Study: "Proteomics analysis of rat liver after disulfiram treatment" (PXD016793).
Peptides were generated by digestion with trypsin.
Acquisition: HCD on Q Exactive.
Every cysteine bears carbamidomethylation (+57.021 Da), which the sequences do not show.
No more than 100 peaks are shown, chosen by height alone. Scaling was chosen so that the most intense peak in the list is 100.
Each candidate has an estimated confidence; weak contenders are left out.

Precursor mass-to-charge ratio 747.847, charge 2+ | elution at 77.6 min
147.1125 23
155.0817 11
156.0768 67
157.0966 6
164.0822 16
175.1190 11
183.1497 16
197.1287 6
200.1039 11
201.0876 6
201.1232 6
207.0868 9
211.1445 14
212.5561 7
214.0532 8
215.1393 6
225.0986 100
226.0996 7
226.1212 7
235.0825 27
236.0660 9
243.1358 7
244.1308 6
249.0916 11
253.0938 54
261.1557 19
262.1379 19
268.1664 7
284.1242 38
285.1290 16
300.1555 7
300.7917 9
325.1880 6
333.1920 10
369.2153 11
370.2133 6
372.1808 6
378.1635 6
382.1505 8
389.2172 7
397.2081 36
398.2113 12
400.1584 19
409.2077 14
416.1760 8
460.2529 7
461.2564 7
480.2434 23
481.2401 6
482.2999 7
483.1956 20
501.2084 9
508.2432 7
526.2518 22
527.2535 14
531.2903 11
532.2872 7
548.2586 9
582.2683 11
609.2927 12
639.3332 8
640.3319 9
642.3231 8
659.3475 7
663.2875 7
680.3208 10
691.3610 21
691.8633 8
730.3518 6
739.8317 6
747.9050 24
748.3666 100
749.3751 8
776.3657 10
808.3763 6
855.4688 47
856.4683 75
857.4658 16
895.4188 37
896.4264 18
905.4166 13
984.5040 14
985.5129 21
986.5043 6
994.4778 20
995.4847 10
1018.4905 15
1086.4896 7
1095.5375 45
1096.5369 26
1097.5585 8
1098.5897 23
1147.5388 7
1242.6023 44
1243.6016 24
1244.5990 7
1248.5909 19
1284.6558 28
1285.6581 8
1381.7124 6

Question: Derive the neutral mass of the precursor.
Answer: 1493.679 Da, found by subtracting 1.00728 from the m/z and multiplying the difference by 2.

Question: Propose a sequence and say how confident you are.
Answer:
1. N(+0.98)HFTVSQAEAFDK	98%

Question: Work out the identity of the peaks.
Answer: 225.0986 a2; 253.0938 b2; 1095.5375 y10; 1242.6023 y11; 895.4188 y8; 235.0825 b2-H2O; 1096.5369 y10 13C; 1243.6016 y11 13C; 480.2434 y4; 147.1125 y1; 994.4778 y9; 483.1956 b4-H2O; 262.1379 y2; 400.1584 b3; 896.4264 y8 13C; 409.2077 y3; 609.2927 y5; 582.2683 b5-H2O; 995.4847 y9 13C; 680.3208 y6; 501.2084 b4; 236.0660 b2-NH3; 548.2586 y10++; 416.1760 int. SQAE; 382.1505 b3-H2O; 1244.5990 y11 13C2; 1086.4896 b10; 226.0996 a2 13C; 663.2875 y6-NH3; 244.1308 y2-H2O; 808.3763 y7

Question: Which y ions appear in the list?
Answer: y1, y2, y3, y4, y5, y6, y7, y8, y9, y10 and y11.

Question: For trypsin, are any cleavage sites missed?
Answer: Missed cleavages: none.